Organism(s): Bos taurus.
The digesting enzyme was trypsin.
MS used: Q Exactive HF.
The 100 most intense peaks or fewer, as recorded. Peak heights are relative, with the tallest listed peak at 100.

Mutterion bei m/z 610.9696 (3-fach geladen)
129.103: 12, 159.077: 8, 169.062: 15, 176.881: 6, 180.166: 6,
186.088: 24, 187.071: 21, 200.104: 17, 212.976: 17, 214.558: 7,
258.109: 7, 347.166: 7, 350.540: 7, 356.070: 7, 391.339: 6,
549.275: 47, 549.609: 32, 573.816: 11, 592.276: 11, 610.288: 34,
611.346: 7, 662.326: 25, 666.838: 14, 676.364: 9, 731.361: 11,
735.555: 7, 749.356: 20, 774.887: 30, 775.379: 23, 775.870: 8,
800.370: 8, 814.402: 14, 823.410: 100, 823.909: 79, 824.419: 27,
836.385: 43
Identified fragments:
* 159.077 = internal SA
* 169.062 = b2-NH3+
* 186.088 = b2+
* 549.275 = y15+++
* 549.609 = y15+++ iso1
* 573.816 = y10++
* 666.838 = y12++
* 676.364 = y6+
* 731.361 = y13++
* 774.887 = y14++
* 814.402 = y15-H2O++
* 823.410 = y15++
* 823.909 = y15++ iso1
Best candidate: GQPSEGETRNVLTESAR, probability 90%
Calculated mass: 1829.8868 Da
Error: +0.1 ppm
Matched intensity: 54%
Looks chimeric with: DAAQSSPAFGDR (2+), giving b2+ 187.071, b3+ 258.109, y3+ 347.166, y6+ 662.326, y7+ 749.356, y8+ 836.385